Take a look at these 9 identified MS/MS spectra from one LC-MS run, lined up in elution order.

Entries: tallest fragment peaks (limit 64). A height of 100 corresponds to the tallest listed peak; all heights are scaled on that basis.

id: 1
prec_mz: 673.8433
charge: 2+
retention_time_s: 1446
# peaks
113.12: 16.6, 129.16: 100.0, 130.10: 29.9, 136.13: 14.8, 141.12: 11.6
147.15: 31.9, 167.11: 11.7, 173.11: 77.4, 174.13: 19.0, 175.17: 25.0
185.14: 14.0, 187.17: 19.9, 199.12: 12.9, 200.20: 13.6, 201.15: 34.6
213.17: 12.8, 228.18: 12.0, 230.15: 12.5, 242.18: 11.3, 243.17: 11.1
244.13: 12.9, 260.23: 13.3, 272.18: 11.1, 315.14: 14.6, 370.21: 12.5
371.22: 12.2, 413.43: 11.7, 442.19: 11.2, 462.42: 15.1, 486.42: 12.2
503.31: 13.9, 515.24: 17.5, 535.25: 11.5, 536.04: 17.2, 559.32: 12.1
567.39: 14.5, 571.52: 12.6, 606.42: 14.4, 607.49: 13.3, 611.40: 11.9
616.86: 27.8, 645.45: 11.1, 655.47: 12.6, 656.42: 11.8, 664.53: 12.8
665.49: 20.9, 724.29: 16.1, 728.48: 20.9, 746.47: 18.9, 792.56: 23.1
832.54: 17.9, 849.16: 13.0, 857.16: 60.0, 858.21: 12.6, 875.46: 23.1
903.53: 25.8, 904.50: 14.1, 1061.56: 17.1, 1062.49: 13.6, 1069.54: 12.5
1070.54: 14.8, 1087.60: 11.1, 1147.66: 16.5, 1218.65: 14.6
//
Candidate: KADEASLEDQLK (0.99)
Molecular formula: C56H95N15O23; Monoisotopic mass: 1345.6725 Da; Source protein: peptidylprolyl isomerase (A0A913XFT1)
Marked peaks:
| m/z | ion |
|---|---|
| 129.16 | y1-H2O |
| 147.15 | y1 |
| 200.20 | b2 |
| 242.18 | y2-H2O |
| 260.23 | y2 |
| 315.14 | b3 |
| 370.21 | y3-H2O |
| 503.31 | y4 |
| 515.24 | b5 |
| 832.54 | y7 |
| 903.53 | y8 |
| 904.50 | y8 isotope |
| 1069.54 | b10-H2O |
| 1070.54 | b10-NH3 |
| 1087.60 | b10 |
| 1147.66 | y10 |
| 1218.65 | y11 |

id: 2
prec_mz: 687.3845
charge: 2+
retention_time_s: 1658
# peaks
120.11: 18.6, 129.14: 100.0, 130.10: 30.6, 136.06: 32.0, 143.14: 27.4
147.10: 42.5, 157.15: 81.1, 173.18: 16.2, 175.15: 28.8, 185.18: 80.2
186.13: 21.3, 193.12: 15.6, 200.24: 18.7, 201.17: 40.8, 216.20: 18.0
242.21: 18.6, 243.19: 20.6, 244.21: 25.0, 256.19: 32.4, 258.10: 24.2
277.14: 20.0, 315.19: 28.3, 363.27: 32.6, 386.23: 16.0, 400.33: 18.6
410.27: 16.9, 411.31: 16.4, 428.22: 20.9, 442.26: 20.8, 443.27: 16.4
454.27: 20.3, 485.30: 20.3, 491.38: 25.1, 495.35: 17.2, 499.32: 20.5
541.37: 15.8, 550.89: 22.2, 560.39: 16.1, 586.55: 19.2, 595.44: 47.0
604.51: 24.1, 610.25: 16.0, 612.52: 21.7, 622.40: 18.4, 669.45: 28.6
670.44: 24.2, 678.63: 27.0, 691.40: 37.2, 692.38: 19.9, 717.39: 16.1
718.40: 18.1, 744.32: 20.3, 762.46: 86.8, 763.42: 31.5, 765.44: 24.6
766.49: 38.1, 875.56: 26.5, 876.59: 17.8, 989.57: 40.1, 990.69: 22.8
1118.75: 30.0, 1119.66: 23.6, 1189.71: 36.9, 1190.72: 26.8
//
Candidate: ALAENIASLKSEK (0.99)
Molecular formula: C59H104N16O21; Monoisotopic mass: 1372.7562 Da; Source protein: Rootletin-like coiled-coil domain-containing protein (A0A913X998)
Marked peaks:
| m/z | ion |
|---|---|
| 129.14 | y1-H2O |
| 147.10 | y1 |
| 157.15 | a2 |
| 185.18 | b2 |
| 256.19 | b3 |
| 363.27 | y3 |
| 491.38 | y4 |
| 495.35 | y9++ |
| 499.32 | b5 |
| 595.44 | y11++ |
| 604.51 | y5 |
| 612.52 | b6 |
| 678.63 | prec-H2O++ |
| 691.40 | y6 |
| 692.38 | y6 isotope |
| 762.46 | y7 |
| 763.42 | y7 isotope |
| 875.56 | y8 |
| 876.59 | y8 isotope |
| 989.57 | y9 |
| 990.69 | y9 isotope |
| 1118.75 | y10 |
| 1119.66 | y10 isotope |
| 1189.71 | y11 |
| 1190.72 | y11 isotope |

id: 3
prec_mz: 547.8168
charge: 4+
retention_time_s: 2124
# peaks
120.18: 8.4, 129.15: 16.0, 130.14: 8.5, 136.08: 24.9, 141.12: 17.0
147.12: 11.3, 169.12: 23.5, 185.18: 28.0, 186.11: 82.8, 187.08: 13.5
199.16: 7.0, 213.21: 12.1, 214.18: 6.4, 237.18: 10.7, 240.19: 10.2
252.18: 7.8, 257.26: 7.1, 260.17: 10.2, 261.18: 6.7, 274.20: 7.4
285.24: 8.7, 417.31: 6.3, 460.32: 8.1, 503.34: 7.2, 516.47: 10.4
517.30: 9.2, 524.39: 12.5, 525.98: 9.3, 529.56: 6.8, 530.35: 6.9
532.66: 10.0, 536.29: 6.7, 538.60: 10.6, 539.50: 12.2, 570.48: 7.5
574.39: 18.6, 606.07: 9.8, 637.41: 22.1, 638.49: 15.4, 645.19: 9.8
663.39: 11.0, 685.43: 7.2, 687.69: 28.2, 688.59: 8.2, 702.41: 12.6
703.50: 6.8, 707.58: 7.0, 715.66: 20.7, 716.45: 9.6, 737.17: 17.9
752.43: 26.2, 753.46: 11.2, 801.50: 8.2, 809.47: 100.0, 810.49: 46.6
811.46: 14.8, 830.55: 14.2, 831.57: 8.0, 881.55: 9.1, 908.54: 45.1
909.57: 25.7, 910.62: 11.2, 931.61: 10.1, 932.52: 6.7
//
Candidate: IVVITHGKEPTIVVQNGEVR (0.99)
Molecular formula: C97H166N28O29; Monoisotopic mass: 2187.2376 Da; Source protein: Adenosine kinase (A0A913WQW0)
Marked peaks:
| m/z | ion |
|---|---|
| 185.18 | a2 |
| 213.21 | b2 |
| 257.26 | y2-NH3 |
| 274.20 | y2 |
| 460.32 | y4 |
| 574.39 | y5 |
| 645.19 | b12++ |
| 663.39 | b6 |
| 702.41 | y6 |
| 703.50 | y6 isotope |
| 801.50 | y7 |
| 830.55 | b8-H2O |
| 831.57 | b8-H2O isotope |

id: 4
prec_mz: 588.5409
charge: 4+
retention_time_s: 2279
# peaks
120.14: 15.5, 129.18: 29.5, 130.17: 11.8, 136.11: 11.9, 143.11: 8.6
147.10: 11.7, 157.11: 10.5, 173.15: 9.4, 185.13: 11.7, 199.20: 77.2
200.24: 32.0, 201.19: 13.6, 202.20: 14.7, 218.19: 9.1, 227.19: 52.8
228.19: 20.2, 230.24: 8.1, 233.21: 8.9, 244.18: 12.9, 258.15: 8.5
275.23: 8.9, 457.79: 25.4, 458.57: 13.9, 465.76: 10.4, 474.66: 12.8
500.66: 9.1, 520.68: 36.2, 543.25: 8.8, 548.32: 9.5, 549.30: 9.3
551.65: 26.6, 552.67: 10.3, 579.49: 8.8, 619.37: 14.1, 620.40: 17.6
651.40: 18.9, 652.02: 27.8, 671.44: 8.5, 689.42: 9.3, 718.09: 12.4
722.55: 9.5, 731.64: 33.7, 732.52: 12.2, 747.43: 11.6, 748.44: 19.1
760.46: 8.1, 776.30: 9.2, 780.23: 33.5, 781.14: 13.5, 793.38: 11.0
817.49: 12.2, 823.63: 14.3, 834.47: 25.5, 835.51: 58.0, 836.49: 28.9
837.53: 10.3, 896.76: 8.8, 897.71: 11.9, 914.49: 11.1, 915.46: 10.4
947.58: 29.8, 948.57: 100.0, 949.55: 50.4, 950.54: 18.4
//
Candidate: SNNDKFSPC[+57.0215]SLTAIRDNVNAK (0.99)
Molecular formula: C97H159N31O35S; Monoisotopic mass: 2350.1336 Da; Source protein: ADAM10 endopeptidase (A0A913XV00)
Marked peaks:
| m/z | ion |
|---|---|
| 120.14 | imm. F |
| 147.10 | y1 |
| 202.20 | b2 |
| 218.19 | y2 |
| 520.68 | y14+++ |
| 551.65 | y10++ |
| 651.40 | y12++ |
| 731.64 | y13++ |
| 776.30 | b7-NH3 |
| 780.23 | y14++ |
| 793.38 | b7 |
| 823.63 | y15++ |

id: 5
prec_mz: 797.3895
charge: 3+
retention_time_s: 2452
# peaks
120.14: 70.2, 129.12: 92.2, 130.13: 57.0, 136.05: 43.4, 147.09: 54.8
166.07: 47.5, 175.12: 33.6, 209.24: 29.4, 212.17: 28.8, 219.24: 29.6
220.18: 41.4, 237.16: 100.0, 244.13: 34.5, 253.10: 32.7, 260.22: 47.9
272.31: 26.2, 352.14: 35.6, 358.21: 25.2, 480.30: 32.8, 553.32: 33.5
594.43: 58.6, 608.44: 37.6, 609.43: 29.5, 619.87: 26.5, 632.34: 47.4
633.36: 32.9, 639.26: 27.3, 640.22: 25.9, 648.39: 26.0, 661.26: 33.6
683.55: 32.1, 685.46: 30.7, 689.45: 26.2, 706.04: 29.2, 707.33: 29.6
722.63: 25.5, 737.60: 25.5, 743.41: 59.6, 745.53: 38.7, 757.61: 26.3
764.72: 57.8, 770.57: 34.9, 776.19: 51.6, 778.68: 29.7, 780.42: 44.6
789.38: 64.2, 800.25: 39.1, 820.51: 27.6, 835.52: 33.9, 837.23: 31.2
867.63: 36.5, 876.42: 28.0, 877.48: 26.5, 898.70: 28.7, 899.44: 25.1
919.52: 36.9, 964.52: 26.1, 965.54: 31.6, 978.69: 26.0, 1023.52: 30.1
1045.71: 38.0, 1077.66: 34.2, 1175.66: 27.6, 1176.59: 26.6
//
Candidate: VHDQNPNAFKM[+15.9949]QENISNFLK (0.99)
Molecular formula: C104H160N30O33S; Monoisotopic mass: 2389.1485 Da
Marked peaks:
| m/z | ion |
|---|---|
| 120.14 | imm. F |
| 129.12 | y1-H2O |
| 147.09 | y1 |
| 209.24 | a2 |
| 219.24 | b2-H2O |
| 237.16 | b2 |
| 260.22 | y2 |
| 352.14 | b3 |
| 480.30 | b4 |
| 608.44 | y5 |
| 764.72 | y19+++ |
| 778.68 | b13++ |
| 835.52 | y7 |
| 876.42 | b8 |
| 899.44 | y15++ |
| 964.52 | y8 |
| 1023.52 | b9 |
| 1077.66 | y18++ |

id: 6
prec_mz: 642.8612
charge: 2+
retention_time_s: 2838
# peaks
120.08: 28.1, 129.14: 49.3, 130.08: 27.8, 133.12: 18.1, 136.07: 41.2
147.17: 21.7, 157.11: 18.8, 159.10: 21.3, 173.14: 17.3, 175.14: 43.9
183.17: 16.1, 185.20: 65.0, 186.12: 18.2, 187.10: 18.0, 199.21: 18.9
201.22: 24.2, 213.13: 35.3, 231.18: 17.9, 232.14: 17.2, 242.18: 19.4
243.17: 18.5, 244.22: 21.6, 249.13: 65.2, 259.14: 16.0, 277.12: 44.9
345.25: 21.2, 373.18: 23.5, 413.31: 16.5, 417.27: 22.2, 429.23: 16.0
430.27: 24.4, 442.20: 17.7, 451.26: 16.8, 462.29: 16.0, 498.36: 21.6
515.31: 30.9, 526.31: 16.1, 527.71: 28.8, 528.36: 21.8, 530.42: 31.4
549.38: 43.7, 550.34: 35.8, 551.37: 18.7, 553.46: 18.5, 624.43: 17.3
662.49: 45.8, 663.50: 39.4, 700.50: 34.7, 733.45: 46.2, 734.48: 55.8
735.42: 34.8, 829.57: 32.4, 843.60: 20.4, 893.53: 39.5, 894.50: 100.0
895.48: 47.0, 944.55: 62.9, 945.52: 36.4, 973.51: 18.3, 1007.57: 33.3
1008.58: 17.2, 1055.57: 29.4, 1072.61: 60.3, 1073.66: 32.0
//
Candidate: VLQDEGLLLER (0.99)
Molecular formula: C56H97N15O19; Monoisotopic mass: 1283.7085 Da
Marked peaks:
| m/z | ion |
|---|---|
| 157.11 | y1-H2O |
| 175.14 | y1 |
| 185.20 | a2 |
| 213.13 | b2 |
| 417.27 | y3 |
| 530.42 | y4 |
| 624.43 | b6-H2O |
| 700.50 | y6 |
| 829.57 | y7 |
| 944.55 | y8 |
| 945.52 | y8 isotope |
| 1055.57 | y9-NH3 |
| 1072.61 | y9 |
| 1073.66 | y9 isotope |

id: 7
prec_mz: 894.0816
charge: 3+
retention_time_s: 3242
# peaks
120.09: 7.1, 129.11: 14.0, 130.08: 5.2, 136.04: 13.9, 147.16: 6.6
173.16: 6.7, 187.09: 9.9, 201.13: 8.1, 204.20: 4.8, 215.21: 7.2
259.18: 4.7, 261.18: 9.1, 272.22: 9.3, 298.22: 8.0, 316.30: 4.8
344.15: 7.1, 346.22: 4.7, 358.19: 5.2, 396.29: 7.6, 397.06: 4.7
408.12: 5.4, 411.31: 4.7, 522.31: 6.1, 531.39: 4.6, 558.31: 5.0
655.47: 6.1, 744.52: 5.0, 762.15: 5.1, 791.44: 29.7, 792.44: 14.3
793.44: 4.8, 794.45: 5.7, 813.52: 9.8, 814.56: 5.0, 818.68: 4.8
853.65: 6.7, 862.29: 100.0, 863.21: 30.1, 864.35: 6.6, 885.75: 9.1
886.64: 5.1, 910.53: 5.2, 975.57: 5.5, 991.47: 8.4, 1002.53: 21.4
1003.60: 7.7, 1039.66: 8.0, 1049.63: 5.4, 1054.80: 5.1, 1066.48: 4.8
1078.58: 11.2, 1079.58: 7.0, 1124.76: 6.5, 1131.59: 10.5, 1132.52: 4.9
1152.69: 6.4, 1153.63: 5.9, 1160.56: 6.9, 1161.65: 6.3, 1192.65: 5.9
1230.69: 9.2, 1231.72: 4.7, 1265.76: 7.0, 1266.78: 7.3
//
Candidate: YKDLEGGSFYLNTNSEAPYC[+57.0215]VPR (0.90)
Molecular formula: C119H174N30O39S; Monoisotopic mass: 2679.2275 Da
Marked peaks:
| m/z | ion |
|---|---|
| 120.09 | imm. F |
| 136.04 | imm. Y |
| 204.20 | b3++ |
| 272.22 | y2 |
| 396.29 | y6++ |
| 531.39 | y4 |
| 791.44 | y6 |
| 792.44 | y6 isotope |
| 862.29 | y7 |
| 863.21 | y7 isotope |
| 991.47 | y8 |
| 1078.58 | y9 |
| 1079.58 | y9 isotope |
| 1160.56 | b10 |
| 1161.65 | b10 isotope |
| 1192.65 | y10 |

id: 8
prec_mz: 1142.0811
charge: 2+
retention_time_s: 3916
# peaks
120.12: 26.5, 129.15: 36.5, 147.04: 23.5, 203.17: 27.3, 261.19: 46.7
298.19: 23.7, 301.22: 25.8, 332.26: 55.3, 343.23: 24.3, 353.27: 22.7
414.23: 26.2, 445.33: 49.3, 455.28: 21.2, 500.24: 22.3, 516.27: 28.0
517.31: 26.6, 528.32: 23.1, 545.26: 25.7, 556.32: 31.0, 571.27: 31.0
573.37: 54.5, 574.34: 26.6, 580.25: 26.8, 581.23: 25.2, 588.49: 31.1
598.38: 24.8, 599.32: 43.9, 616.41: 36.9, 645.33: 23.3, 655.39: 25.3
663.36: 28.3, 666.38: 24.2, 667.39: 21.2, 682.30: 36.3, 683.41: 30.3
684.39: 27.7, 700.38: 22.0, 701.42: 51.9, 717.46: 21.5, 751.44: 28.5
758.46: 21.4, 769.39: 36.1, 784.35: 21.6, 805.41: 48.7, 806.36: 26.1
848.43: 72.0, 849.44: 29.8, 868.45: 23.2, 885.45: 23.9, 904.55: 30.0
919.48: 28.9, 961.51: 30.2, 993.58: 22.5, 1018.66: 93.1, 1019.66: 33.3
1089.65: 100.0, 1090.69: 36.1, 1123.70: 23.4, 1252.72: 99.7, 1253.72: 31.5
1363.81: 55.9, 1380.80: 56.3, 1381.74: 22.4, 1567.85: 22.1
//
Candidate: TTLDNATSVQYAGLFQQLANK (0.99)
Molecular formula: C100H159N27O34; Monoisotopic mass: 2282.1543 Da; Source protein: Roadblock/LAMTOR2 domain-containing protein (A0A913Y7P0)
Marked peaks:
| m/z | ion |
|---|---|
| 120.12 | imm. F |
| 129.15 | y1-H2O |
| 147.04 | y1 |
| 203.17 | b2 |
| 261.19 | y2 |
| 298.19 | b3-H2O |
| 332.26 | y3 |
| 414.23 | b4-NH3 |
| 445.33 | y4 |
| 528.32 | b5-NH3 |
| 545.26 | b5 |
| 556.32 | y5-NH3 |
| 573.37 | y5 |
| 574.34 | y5 isotope |
| 598.38 | b6-H2O |
| 599.32 | b6-NH3 |
| 616.41 | b6 |
| 700.38 | b7-NH3 |
| 701.42 | y6 |
| 717.46 | b7 |
| 848.43 | y7 |
| 849.44 | y7 isotope |
| 885.45 | b9-H2O |
| 961.51 | y8 |
| 1018.66 | y9 |
| 1019.66 | y9 isotope |
| 1089.65 | y10 |
| 1090.69 | y10 isotope |
| 1252.72 | y11 |
| 1253.72 | y11 isotope |
| 1380.80 | y12 |
| 1381.74 | y12 isotope |

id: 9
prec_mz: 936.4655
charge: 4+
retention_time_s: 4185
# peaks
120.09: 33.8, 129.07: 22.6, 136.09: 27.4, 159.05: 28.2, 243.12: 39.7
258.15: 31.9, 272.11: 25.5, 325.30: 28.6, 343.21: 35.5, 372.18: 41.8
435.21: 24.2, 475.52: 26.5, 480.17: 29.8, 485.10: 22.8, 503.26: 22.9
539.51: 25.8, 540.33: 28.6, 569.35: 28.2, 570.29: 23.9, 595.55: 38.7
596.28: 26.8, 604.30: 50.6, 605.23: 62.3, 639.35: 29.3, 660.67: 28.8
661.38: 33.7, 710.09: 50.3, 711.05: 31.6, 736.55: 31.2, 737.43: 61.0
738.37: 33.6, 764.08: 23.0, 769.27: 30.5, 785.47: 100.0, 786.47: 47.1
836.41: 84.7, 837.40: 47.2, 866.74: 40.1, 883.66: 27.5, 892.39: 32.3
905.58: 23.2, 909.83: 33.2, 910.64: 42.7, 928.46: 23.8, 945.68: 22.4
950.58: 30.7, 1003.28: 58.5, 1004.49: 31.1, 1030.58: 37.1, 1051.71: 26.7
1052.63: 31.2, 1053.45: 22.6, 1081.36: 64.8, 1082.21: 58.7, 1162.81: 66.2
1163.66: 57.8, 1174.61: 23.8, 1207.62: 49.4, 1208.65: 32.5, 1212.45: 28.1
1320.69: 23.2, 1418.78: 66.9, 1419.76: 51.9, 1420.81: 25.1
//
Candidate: NPIDEPAVNQELVYGVDASAIEPFFNQPGKC[+57.0215]PVK (0.98)
Molecular formula: C168H256N42O53S; Monoisotopic mass: 3741.8349 Da; Source protein: Calponin-homology (CH) domain-containing protein (A0A913WYH0)
Marked peaks:
| m/z | ion |
|---|---|
| 120.09 | imm. F |
| 129.07 | y1-H2O |
| 136.09 | imm. Y |
| 325.30 | b3 or y3-H2O |
| 343.21 | y3 |
| 503.26 | y4 |
| 569.35 | b5 |
| 710.09 | y12++ |
| 737.43 | b7 |
| 738.37 | b7 isotope |
| 785.47 | y7 |
| 786.47 | y7 isotope |
| 836.41 | b8 |
| 837.40 | b8 isotope |
| 866.74 | y15++ |
| 945.68 | y17++ |
| 950.58 | b9 |
| 1003.28 | y18++ |
| 1052.63 | y19++ |
| 1081.36 | y20++ |
| 1162.81 | y21++ |
| 1174.61 | y10 |
| 1207.62 | b11 |
| 1208.65 | b11 isotope |
| 1212.45 | y22++ |
| 1320.69 | b12 |
| 1418.78 | y12 |

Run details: Sample organism: Exaiptasia diaphana. Recorded for this sample: material: host tissue fraction (symbionts removed). Proteins were cut into peptides with trypsin. Mass spectrometer Orbitrap Fusion Lumos, fragmentation HCD. The fragment scans are low resolution (about ±0.5 m/z).